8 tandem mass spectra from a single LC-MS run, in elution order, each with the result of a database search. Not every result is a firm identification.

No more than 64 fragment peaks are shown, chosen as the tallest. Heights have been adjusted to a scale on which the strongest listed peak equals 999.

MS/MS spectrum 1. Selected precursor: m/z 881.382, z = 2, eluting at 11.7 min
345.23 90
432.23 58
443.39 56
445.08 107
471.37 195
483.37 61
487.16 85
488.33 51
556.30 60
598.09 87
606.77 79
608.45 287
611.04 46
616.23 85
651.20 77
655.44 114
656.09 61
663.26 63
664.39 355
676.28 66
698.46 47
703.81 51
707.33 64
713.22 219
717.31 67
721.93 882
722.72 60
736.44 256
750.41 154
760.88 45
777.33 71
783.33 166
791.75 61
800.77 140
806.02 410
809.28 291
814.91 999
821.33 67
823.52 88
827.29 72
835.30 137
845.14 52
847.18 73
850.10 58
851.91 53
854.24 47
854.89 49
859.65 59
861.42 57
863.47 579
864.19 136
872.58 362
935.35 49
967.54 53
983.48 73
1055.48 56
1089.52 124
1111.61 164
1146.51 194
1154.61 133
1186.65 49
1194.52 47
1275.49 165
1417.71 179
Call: [+229.1629]-QLHQSC[+57.0215]QTDDGED
Posterior probability: 0.99
Monoisotopic mass: 1760.7474 Da
Bond coverage: 10 of 12
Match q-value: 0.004
Measured neutral mass: 1760.749 Da
Stretches of unproven order: Q1-L2, T8-D9
Fragment assignments:
345.23 90 unknown
432.23 58 unknown
443.39 56 a2+
445.08 107 unknown
471.37 195 b2+
483.37 61 unknown
487.16 85 unknown
488.33 51 unknown
556.30 60 unknown
598.09 87 unknown
606.77 79 unknown
608.45 287 b3+
611.04 46 unknown
616.23 85 unknown
651.20 77 y6+
655.44 114 unknown
656.09 61 unknown
663.26 63 unknown
664.39 355 b9++
676.28 66 unknown
698.46 47 unknown
703.81 51 unknown
707.33 64 unknown
713.22 219 unknown
717.31 67 unknown
721.93 882 b10++
722.72 60 unknown
736.44 256 b4+
750.41 154 b11++
760.88 45 unknown
777.33 71 unknown
783.33 166 unknown
791.75 61 unknown
800.77 140 unknown
806.02 410 b12-H2O++
809.28 291 unknown
814.91 999 b12++
821.33 67 unknown
823.52 88 b5+
827.29 72 unknown
835.30 137 unknown
845.14 52 unknown
847.18 73 unknown
850.10 58 unknown
851.91 53 unknown
854.24 47 unknown
854.89 49 unknown
859.65 59 unknown
861.42 57 unknown
863.47 579 unknown
864.19 136 unknown
872.58 362 precursor-H2O++
935.35 49 unknown
967.54 53 unknown
983.48 73 b6+
1055.48 56 unknown
1089.52 124 unknown
1111.61 164 b7+
1146.51 194 unknown
1154.61 133 y10+
1186.65 49 unknown
1194.52 47 unknown
1275.49 165 unknown
1417.71 179 unknown

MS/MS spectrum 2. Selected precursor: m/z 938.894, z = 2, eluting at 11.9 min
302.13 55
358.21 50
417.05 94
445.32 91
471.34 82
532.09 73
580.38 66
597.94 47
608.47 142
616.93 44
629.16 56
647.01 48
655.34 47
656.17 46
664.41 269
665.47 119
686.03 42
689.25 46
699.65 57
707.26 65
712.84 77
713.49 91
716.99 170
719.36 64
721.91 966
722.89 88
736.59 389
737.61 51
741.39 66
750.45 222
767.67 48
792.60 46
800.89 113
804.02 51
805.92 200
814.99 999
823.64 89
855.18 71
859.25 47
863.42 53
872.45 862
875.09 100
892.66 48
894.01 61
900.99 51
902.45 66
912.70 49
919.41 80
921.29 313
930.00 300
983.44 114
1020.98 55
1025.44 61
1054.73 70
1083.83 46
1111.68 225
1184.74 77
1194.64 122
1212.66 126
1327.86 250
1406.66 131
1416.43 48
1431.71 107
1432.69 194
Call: [+229.1629]-QLHQSC[+57.0215]QTDDGEDD
Posterior probability: 0.99
Monoisotopic mass: 1875.7744 Da
Bond coverage: 13 of 13
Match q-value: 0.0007
Measured neutral mass: 1875.773 Da
Stretches of unproven order: none
Fragment assignments:
302.13 55 unknown
358.21 50 b1+
417.05 94 unknown
445.32 91 unknown
471.34 82 b2+
532.09 73 unknown
580.38 66 a3+
597.94 47 unknown
608.47 142 b3+
616.93 44 unknown
629.16 56 unknown
647.01 48 unknown
655.34 47 unknown
656.17 46 unknown
664.41 269 b9++
665.47 119 unknown
686.03 42 unknown
689.25 46 unknown
699.65 57 unknown
707.26 65 unknown
712.84 77 unknown
713.49 91 unknown
716.99 170 unknown
719.36 64 b4-NH3+
721.91 966 b10++
722.89 88 unknown
736.59 389 b4+
737.61 51 b4+ iso1
741.39 66 unknown
750.45 222 b11++
767.67 48 unknown
792.60 46 unknown
800.89 113 unknown
804.02 51 unknown
805.92 200 unknown
814.99 999 b12++
823.64 89 b5+
855.18 71 unknown
859.25 47 unknown
863.42 53 unknown
872.45 862 b13++
875.09 100 unknown
892.66 48 unknown
894.01 61 unknown
900.99 51 unknown
902.45 66 unknown
912.70 49 unknown
919.41 80 unknown
921.29 313 unknown
930.00 300 precursor-H2O++
983.44 114 b6+
1020.98 55 unknown
1025.44 61 unknown
1054.73 70 unknown
1083.83 46 unknown
1111.68 225 b7+
1184.74 77 a8+
1194.64 122 b8-H2O+
1212.66 126 b8+
1327.86 250 b9+
1406.66 131 y12+
1416.43 48 unknown
1431.71 107 unknown
1432.69 194 unknown

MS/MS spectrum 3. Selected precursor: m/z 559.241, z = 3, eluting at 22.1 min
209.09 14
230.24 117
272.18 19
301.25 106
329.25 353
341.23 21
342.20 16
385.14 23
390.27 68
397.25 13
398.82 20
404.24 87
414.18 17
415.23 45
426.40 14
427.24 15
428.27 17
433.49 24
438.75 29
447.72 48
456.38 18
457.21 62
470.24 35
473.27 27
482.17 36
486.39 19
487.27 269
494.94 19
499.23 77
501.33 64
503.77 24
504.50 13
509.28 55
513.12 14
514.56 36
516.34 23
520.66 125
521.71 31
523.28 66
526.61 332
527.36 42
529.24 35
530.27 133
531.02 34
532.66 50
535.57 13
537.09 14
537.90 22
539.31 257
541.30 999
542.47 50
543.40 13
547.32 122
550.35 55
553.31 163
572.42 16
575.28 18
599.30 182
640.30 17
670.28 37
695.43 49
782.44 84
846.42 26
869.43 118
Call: [+229.1629]-S[+79.9663]SDAHSSWYNGR
Posterior probability: 0.90
Also possible: [+229.1629]-SS[+79.9663]DAHSSWYNGR (confidence 0.10)
Too few site-determining ions to place the modification firmly.
Monoisotopic mass: 1674.6991 Da
Bond coverage: 6 of 11
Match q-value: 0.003
Measured neutral mass: 1674.701 Da
Stretches of unproven order: S1-D3, Y9-R12
Fragment assignments for the leading candidate:
209.09 14 unknown
230.24 117 unknown
272.18 19 unknown
301.25 106 unknown
329.25 353 y3-NH3+
341.23 21 unknown
342.20 16 unknown
385.14 23 unknown
390.27 68 unknown
397.25 13 unknown
398.82 20 b6-H3PO4++
404.24 87 b5++
414.18 17 unknown
415.23 45 unknown
426.40 14 unknown
427.24 15 unknown
428.27 17 unknown
433.49 24 unknown
438.75 29 unknown
447.72 48 b6++
456.38 18 unknown
457.21 62 unknown
470.24 35 unknown
473.27 27 unknown
482.17 36 unknown
486.39 19 unknown
487.27 269 unknown
494.94 19 unknown
499.23 77 unknown
501.33 64 b3-H3PO4+
503.77 24 y8++
504.50 13 unknown
509.28 55 y4+
513.12 14 unknown
514.56 36 unknown
516.34 23 unknown
520.66 125 unknown
521.71 31 unknown
523.28 66 unknown
526.61 332 precursor-H3PO4+++
527.36 42 unknown
529.24 35 unknown
530.27 133 y9-H2O++
531.02 34 unknown
532.66 50 unknown
535.57 13 unknown
537.09 14 unknown
537.90 22 unknown
539.31 257 y9++
541.30 999 unknown
542.47 50 unknown
543.40 13 unknown
547.32 122 unknown
550.35 55 unknown
553.31 163 precursor-H2O+++
572.42 16 unknown
575.28 18 unknown
599.30 182 b3+
640.30 17 unknown
670.28 37 b4+
695.43 49 y5+
782.44 84 y6+
846.42 26 unknown
869.43 118 y7+

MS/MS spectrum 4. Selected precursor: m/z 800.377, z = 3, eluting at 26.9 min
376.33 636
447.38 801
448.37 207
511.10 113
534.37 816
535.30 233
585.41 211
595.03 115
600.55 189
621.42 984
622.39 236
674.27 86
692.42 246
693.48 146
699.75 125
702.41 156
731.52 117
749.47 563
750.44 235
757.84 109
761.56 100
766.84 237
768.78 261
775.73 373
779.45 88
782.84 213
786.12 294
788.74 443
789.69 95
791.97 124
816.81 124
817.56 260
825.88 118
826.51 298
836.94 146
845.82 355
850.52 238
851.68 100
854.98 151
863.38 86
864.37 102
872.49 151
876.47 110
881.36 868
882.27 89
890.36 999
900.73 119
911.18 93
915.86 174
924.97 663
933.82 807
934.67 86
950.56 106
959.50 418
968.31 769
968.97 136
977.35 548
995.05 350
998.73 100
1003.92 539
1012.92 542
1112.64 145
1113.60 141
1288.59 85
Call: TEGTAHSSNTSDVDFTGASSAK[+229.1629]
Posterior probability: 0.90
Monoisotopic mass: 2398.1087 Da
Bond coverage: 10 of 21
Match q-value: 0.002
Measured neutral mass: 2398.109 Da
Stretches of unproven order: T1-N9, T10-D12, D14-F15
Fragment assignments:
376.33 636 y1+
447.38 801 y2+
448.37 207 y2+ iso1
511.10 113 unknown
534.37 816 y3+
535.30 233 y3+ iso1
585.41 211 unknown
595.03 115 b12++
600.55 189 unknown
621.42 984 y4+
622.39 236 y4+ iso1
674.27 86 unknown
692.42 246 y5+
693.48 146 y5+ iso1
699.75 125 unknown
702.41 156 unknown
731.52 117 unknown
749.47 563 y6+
750.44 235 y6+ iso1
757.84 109 y13++
761.56 100 unknown
766.84 237 unknown
768.78 261 unknown
775.73 373 b15++
779.45 88 unknown
782.84 213 unknown
786.12 294 unknown
788.74 443 unknown
789.69 95 unknown
791.97 124 unknown
816.81 124 unknown
817.56 260 unknown
825.88 118 b16++
826.51 298 unknown
836.94 146 unknown
845.82 355 unknown
850.52 238 y7+
851.68 100 y7+ iso1
854.98 151 unknown
863.38 86 unknown
864.37 102 unknown
872.49 151 unknown
876.47 110 unknown
881.36 868 unknown
882.27 89 unknown
890.36 999 b18++
900.73 119 unknown
911.18 93 unknown
915.86 174 unknown
924.97 663 unknown
933.82 807 b19++
934.67 86 unknown
950.56 106 unknown
959.50 418 unknown
968.31 769 unknown
968.97 136 unknown
977.35 548 b20++
995.05 350 unknown
998.73 100 unknown
1003.92 539 unknown
1012.92 542 b21++
1112.64 145 y9+
1113.60 141 unknown
1288.59 85 unknown

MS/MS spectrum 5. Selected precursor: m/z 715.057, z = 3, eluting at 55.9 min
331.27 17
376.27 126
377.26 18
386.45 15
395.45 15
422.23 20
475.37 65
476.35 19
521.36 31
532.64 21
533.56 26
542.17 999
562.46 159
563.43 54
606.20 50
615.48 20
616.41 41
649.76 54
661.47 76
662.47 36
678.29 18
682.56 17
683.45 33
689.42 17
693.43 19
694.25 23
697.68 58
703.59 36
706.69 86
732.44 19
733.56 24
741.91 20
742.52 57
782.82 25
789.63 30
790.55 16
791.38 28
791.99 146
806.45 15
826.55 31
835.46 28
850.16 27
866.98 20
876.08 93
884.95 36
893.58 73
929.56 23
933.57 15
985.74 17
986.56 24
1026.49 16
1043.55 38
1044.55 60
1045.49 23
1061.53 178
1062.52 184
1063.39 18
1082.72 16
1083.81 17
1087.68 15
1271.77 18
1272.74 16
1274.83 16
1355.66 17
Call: TSAVSSQANSQPPVQVSVK[+229.1629]
Posterior probability: 0.99
Monoisotopic mass: 2142.1484 Da
Bond coverage: 6 of 18
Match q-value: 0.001
Measured neutral mass: 2142.149 Da
Stretches of unproven order: T1-A8, N9-Q11, P12-V14, Q15-V16
Fragment assignments:
331.27 17 unknown
376.27 126 y1+
377.26 18 y1+ iso1
386.45 15 unknown
395.45 15 unknown
422.23 20 unknown
475.37 65 y2+
476.35 19 y2+ iso1
521.36 31 unknown
532.64 21 unknown
533.56 26 unknown
542.17 999 y8++
562.46 159 y3+
563.43 54 y3+ iso1
606.20 50 unknown
615.48 20 unknown
616.41 41 unknown
649.76 54 unknown
661.47 76 unknown
662.47 36 unknown
678.29 18 unknown
682.56 17 unknown
683.45 33 unknown
689.42 17 unknown
693.43 19 unknown
694.25 23 unknown
697.68 58 unknown
703.59 36 unknown
706.69 86 y11++
732.44 19 unknown
733.56 24 unknown
741.91 20 unknown
742.52 57 unknown
782.82 25 unknown
789.63 30 y5+
790.55 16 y5+ iso1
791.38 28 b16++
791.99 146 unknown
806.45 15 unknown
826.55 31 unknown
835.46 28 unknown
850.16 27 unknown
866.98 20 unknown
876.08 93 unknown
884.95 36 unknown
893.58 73 unknown
929.56 23 unknown
933.57 15 unknown
985.74 17 unknown
986.56 24 unknown
1026.49 16 unknown
1043.55 38 b11-H2O+
1044.55 60 b11-NH3+
1045.49 23 b11-NH3+ iso1
1061.53 178 b11+
1062.52 184 unknown
1063.39 18 unknown
1082.72 16 unknown
1083.81 17 unknown
1087.68 15 unknown
1271.77 18 unknown
1272.74 16 unknown
1274.83 16 unknown
1355.66 17 unknown

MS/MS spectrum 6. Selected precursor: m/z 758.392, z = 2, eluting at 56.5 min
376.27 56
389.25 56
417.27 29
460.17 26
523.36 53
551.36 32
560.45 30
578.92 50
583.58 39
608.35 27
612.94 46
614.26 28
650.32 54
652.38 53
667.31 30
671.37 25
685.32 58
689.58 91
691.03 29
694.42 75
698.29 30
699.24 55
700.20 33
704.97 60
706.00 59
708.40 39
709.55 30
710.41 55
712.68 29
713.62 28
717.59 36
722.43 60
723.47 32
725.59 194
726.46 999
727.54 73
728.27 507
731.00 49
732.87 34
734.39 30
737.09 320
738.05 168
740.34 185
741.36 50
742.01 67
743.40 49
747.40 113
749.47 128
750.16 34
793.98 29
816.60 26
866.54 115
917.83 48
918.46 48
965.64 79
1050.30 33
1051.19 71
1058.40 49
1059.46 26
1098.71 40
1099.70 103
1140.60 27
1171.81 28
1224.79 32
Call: YQC[+57.0215]VVLTEM[+15.9949]K[+229.1629]
Posterior probability: 0.55
Measured neutral mass: 1514.769 Da
Fragment assignments:
376.27 56 y1+
389.25 56 unknown
417.27 29 unknown
460.17 26 unknown
523.36 53 unknown
551.36 32 b4+
560.45 30 unknown
578.92 50 unknown
583.58 39 unknown
608.35 27 unknown
612.94 46 unknown
614.26 28 unknown
650.32 54 b5+
652.38 53 y3+
667.31 30 unknown
671.37 25 unknown
685.32 58 unknown
689.58 91 unknown
691.03 29 unknown
694.42 75 unknown
698.29 30 unknown
699.24 55 unknown
700.20 33 unknown
704.97 60 unknown
706.00 59 unknown
708.40 39 unknown
709.55 30 unknown
710.41 55 unknown
712.68 29 unknown
713.62 28 unknown
717.59 36 unknown
722.43 60 unknown
723.47 32 unknown
725.59 194 unknown
726.46 999 unknown
727.54 73 unknown
728.27 507 unknown
731.00 49 unknown
732.87 34 unknown
734.39 30 unknown
737.09 320 unknown
738.05 168 unknown
740.34 185 unknown
741.36 50 unknown
742.01 67 unknown
743.40 49 unknown
747.40 113 unknown
749.47 128 precursor-H2O++
750.16 34 unknown
793.98 29 unknown
816.60 26 unknown
866.54 115 y5+
917.83 48 unknown
918.46 48 unknown
965.64 79 y6+
1050.30 33 unknown
1051.19 71 unknown
1058.40 49 unknown
1059.46 26 unknown
1098.71 40 unknown
1099.70 103 unknown
1140.60 27 b9+
1171.81 28 unknown
1224.79 32 y8+

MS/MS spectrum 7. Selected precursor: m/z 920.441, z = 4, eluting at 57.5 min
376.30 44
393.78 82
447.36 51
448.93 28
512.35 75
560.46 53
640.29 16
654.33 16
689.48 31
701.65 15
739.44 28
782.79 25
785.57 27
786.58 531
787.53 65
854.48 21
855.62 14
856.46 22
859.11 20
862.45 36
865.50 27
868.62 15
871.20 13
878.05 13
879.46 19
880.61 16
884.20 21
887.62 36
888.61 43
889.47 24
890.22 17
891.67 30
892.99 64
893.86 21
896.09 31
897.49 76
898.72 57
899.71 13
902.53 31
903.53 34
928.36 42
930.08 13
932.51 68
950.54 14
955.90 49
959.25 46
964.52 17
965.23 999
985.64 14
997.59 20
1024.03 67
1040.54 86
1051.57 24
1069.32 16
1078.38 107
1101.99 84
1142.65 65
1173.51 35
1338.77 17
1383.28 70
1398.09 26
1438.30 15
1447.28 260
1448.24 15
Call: [+229.1629]-AQT[+79.9663]PENK[+229.1629]PGHMEQDEDSC[+57.0215]TAQPELAK[+229.1629]
Posterior probability: 0.95
Monoisotopic mass: 3677.7311 Da
Bond coverage: 7 of 25
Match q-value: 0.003
Measured neutral mass: 3677.735 Da
Stretches of unproven order: A1-D16, S17-A20
Fragment assignments:
376.30 44 y1+
393.78 82 y5++
447.36 51 y2+
448.93 28 unknown
512.35 75 b3-H3PO4+
560.46 53 y3+
640.29 16 unknown
654.33 16 unknown
689.48 31 y4+
701.65 15 unknown
739.44 28 unknown
782.79 25 unknown
785.57 27 unknown
786.58 531 y5+
787.53 65 y5+ iso1
854.48 21 unknown
855.62 14 unknown
856.46 22 unknown
859.11 20 unknown
862.45 36 unknown
865.50 27 unknown
868.62 15 unknown
871.20 13 unknown
878.05 13 unknown
879.46 19 unknown
880.61 16 unknown
884.20 21 unknown
887.62 36 unknown
888.61 43 unknown
889.47 24 unknown
890.22 17 unknown
891.67 30 unknown
892.99 64 unknown
893.86 21 unknown
896.09 31 unknown
897.49 76 y6-NH3+
898.72 57 unknown
899.71 13 unknown
902.53 31 unknown
903.53 34 unknown
928.36 42 unknown
930.08 13 unknown
932.51 68 unknown
950.54 14 unknown
955.90 49 unknown
959.25 46 unknown
964.52 17 unknown
965.23 999 b21+++ or b22-H3PO4+++
985.64 14 unknown
997.59 20 unknown
1024.03 67 unknown
1040.54 86 b23+++
1051.57 24 unknown
1069.32 16 unknown
1078.38 107 b24+++ or y24-H2O+++
1101.99 84 b25+++
1142.65 65 unknown
1173.51 35 b16++
1338.77 17 unknown
1383.28 70 b20++
1398.09 26 b21-H3PO4++
1438.30 15 unknown
1447.28 260 b21++
1448.24 15 unknown

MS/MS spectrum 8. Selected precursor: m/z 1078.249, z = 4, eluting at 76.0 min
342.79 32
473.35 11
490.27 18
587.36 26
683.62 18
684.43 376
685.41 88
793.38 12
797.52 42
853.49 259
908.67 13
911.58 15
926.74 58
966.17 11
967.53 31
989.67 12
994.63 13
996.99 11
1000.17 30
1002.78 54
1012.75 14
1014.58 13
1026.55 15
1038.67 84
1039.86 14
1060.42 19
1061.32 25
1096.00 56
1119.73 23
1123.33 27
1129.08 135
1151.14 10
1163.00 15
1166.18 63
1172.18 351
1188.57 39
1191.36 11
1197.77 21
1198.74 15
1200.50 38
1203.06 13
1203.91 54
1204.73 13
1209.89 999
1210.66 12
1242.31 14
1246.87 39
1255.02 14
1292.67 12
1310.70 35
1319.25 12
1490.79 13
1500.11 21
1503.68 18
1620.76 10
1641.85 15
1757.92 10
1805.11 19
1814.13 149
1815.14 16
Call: [+229.1629]-N[+0.9840]GENTANGEENGAHTIANNHTDM[+15.9949]MEVDGDVEIPPNK[+229.1629]
Posterior probability: 0.20
Also possible: [+229.1629]-NGENTANGEEN[+0.9840]GAHTIANNHTDM[+15.9949]MEVDGDVEIPPNK[+229.1629] (confidence 0.20); [+229.1629]-NGENTAN[+0.9840]GEENGAHTIANNHTDM[+15.9949]MEVDGDVEIPPNK[+229.1629] (confidence 0.20); [+229.1629]-N[+0.9840]GENTANGEENGAHTIANNHTDMM[+15.9949]EVDGDVEIPPNK[+229.1629] (confidence 0.15)
Too few site-determining ions to place the modification firmly.
Measured neutral mass: 4308.967 Da
Fragment assignments for the leading candidate:
342.79 32 y4++
473.35 11 unknown
490.27 18 unknown
587.36 26 y3+
683.62 18 unknown
684.43 376 y4+
685.41 88 y4+ iso1
793.38 12 unknown
797.52 42 y5+
853.49 259 unknown
908.67 13 unknown
911.58 15 unknown
926.74 58 y6+
966.17 11 unknown
967.53 31 y15++
989.67 12 unknown
994.63 13 unknown
996.99 11 unknown
1000.17 30 b26+++
1002.78 54 unknown
1012.75 14 unknown
1014.58 13 unknown
1026.55 15 unknown
1038.67 84 b27+++
1039.86 14 unknown
1060.42 19 unknown
1061.32 25 unknown
1096.00 56 b29+++
1119.73 23 unknown
1123.33 27 unknown
1129.08 135 b30+++
1151.14 10 unknown
1163.00 15 unknown
1166.18 63 unknown
1172.18 351 b31+++
1188.57 39 unknown
1191.36 11 unknown
1197.77 21 y9+
1198.74 15 y9+ iso1
1200.50 38 y19++
1203.06 13 unknown
1203.91 54 unknown
1204.73 13 unknown
1209.89 999 b32+++
1210.66 12 unknown
1242.31 14 unknown
1246.87 39 b22++
1255.02 14 unknown
1292.67 12 unknown
1310.70 35 unknown
1319.25 12 unknown
1490.79 13 unknown
1500.11 21 b26++
1503.68 18 unknown
1620.76 10 unknown
1641.85 15 unknown
1757.92 10 unknown
1805.11 19 unknown
1814.13 149 b32++
1815.14 16 unknown

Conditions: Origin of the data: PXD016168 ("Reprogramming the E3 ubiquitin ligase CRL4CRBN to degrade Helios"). The sample derives from Homo sapiens. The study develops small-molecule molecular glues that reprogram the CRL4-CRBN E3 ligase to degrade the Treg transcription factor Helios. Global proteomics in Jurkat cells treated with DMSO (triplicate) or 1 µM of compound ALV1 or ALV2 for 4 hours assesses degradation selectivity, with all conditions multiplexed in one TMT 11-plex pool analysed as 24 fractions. Recorded for this sample: run type: fraction series; strain: Jurkat; material: cells; health: T-cell acute lymphoblastic leukemia cell line; time: 4 hours; tmt channels: vehicle (DMSO) x3, ALV1 1 µM, ALV2 1 µM; fraction: 14. Cleavage enzyme: trypsin. The measurements used Orbitrap Fusion Lumos as the mass spectrometer and CID for fragmentation. Fragments were measured at unit resolution, so match them within 0.5 m/z.